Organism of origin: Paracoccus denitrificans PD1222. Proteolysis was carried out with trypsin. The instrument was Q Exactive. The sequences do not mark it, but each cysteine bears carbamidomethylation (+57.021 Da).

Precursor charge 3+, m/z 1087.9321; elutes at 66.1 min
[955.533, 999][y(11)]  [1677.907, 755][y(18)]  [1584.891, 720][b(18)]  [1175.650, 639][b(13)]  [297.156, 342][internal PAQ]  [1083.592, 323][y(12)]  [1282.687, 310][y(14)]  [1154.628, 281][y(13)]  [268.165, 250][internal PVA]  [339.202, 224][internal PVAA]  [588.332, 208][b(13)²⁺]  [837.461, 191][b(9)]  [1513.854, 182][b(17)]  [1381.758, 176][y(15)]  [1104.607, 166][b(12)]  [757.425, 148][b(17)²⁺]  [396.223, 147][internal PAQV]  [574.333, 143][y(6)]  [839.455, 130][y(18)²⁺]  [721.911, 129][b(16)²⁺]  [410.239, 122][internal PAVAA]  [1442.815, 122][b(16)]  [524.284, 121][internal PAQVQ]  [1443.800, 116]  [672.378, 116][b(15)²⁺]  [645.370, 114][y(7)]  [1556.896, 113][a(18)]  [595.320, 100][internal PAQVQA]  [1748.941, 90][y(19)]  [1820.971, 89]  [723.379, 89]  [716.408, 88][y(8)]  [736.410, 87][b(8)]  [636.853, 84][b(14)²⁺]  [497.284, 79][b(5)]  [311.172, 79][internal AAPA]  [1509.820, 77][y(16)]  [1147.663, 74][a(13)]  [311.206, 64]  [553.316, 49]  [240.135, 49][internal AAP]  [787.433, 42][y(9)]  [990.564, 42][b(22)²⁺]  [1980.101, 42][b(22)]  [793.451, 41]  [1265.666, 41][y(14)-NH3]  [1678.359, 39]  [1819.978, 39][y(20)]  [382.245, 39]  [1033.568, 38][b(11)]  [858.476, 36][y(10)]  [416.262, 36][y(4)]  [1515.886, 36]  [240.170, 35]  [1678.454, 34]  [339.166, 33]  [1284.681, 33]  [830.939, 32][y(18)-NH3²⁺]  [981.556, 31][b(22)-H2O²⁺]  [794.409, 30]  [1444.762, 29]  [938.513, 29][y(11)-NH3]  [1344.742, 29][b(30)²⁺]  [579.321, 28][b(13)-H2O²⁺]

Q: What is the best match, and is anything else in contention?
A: RAAPTPAATPVAAPAVAAPAQVQAQPAAAAGTAGLR
Match confidence: 0.99